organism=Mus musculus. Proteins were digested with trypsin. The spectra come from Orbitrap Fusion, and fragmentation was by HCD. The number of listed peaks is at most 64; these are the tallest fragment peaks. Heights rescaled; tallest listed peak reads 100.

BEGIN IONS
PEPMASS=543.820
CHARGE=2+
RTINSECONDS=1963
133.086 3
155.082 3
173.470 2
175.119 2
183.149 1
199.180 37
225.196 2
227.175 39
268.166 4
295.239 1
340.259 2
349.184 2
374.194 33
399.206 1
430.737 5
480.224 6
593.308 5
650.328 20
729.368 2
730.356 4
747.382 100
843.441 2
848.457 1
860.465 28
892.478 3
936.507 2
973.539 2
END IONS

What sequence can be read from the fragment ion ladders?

Precursor m/z 543.820, charge 2+, neutral mass 1085.625 Da.

The y ions, taken from the C-terminus, build up from water plus a proton (19.018):
y1 175.119: +156.101 = R
y3 349.184: +174.065 = tentatively S + S
y4 480.224: +131.040 = M
y5 593.308: +113.084 = L/I
y6 650.328: +57.020 = G
y7 747.382: +97.054 = P
y8 860.465: +113.083 = L/I
From the end of the y ladder to the whole peptide (MH+): 226.17 = tentatively L/I + L/I

Starting from a proton (1.007), the b series reads from the N-terminus:
b2 227.175: +226.168 = tentatively L/I + L/I
b3 340.259: +113.084 = L/I

These singly charged ions give only part of the sequence: <gap 226.168>LPGLM<gap 174.065>R. Mass does not tell L from I, so L stands for either.

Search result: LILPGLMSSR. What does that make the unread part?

Gap 226.168 -> LI (226.168)
Gap 174.065 -> SS (174.064)
Calculated mass 1085.627 Da; observed 1085.625 Da.

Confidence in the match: high
Peak labels: y1 175.119; y3 349.184; y4 480.224; y5 593.308; y6 650.328; y7 747.382; y7^2 374.194; y8 860.465; y8^2 430.737; b2 227.175; b3 340.259; y7-H2O 729.368; y7-NH3 730.356; y8-NH3 843.441; a2 199.180; internal PG 155.082; internal LPG 268.166; internal PGLM 399.206